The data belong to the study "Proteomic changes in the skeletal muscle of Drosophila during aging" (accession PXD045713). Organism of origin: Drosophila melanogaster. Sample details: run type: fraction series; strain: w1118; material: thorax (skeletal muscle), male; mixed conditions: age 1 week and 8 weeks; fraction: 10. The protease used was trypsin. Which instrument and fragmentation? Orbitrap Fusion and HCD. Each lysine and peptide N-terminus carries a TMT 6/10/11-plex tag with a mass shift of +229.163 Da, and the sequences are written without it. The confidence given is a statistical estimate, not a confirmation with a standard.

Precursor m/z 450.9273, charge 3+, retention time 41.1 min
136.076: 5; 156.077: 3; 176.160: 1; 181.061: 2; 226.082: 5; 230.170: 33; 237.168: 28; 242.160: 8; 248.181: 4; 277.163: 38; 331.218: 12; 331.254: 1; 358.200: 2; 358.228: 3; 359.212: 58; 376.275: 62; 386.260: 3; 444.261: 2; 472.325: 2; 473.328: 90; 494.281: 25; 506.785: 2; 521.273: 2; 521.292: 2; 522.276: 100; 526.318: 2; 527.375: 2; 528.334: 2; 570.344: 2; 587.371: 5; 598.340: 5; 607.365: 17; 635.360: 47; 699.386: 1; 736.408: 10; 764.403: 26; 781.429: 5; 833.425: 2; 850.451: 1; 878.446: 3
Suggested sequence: EIYENPK (85%); EYIENPK (5%)
The peaks leave doubt about the order of one residue pair.
Share of listed intensity explained: 64%
Protein match: UDP-glycosyltransferase family 37 member E1 (Ugt37E1, Q9VJH9)
Fragment matches under the best match:
376.275 y_1
473.328 y_2
237.168 y_2²⁺
587.371 y_3
359.212 b_1
635.360 b_3
764.403 b_4
878.446 b_5
570.344 y_3-NH3
699.386 y_4-NH3
331.218 a_1
607.365 a_3
736.408 a_4
850.451 a_5
136.076 imm. Y
230.170 intact tag